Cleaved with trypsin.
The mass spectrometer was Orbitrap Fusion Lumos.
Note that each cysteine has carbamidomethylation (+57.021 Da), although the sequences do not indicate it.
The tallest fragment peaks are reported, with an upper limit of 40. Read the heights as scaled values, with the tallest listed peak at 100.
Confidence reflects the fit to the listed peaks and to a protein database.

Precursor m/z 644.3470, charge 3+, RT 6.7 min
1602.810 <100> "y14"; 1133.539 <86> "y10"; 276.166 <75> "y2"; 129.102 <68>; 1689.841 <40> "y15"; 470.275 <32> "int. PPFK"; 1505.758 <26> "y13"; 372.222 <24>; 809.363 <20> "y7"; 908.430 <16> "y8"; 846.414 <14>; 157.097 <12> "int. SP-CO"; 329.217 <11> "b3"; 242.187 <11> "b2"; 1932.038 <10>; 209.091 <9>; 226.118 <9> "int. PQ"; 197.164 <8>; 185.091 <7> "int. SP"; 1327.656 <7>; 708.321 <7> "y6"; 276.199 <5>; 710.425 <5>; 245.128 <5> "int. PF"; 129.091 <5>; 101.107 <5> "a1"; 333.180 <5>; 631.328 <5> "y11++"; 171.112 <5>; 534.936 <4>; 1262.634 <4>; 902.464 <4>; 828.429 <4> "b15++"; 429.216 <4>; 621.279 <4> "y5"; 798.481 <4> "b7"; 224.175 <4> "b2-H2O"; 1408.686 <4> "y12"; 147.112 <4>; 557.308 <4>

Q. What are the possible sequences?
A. KLSPPFKPQVTSETDTR (confidence 99%)